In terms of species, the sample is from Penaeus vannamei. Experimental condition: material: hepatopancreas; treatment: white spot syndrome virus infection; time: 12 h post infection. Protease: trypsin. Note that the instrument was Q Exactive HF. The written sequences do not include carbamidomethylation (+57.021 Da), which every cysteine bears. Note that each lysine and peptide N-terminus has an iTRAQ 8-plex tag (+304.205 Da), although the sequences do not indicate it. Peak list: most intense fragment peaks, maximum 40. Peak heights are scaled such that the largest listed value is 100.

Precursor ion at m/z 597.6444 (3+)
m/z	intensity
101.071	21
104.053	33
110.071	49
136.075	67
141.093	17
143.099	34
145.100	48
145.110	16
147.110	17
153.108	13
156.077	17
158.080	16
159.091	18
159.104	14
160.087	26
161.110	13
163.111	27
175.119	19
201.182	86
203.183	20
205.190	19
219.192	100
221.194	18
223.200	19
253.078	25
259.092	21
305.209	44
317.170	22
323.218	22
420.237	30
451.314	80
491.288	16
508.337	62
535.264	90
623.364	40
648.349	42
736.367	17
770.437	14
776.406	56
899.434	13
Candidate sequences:
  N(+0.98)DIQMNFN(+0.98)GK | very strong
Mods: deamidation on N1 and deamidation on N8; Theoretical neutral mass: 1789.9130 Da; Mass error: -0.9 ppm; Bond coverage: 8 of 9; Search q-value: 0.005; Residues whose order the peaks leave open: M5-N6
Peaks accounted for: y1 at 451.314; y2 at 508.337; y3 at 623.364; y4 at 770.437; b1 at 420.237; b2 at 535.264; b3 at 648.349; b4 at 776.406; imm. Q at 101.071; imm. M at 104.053; tag ion at 305.209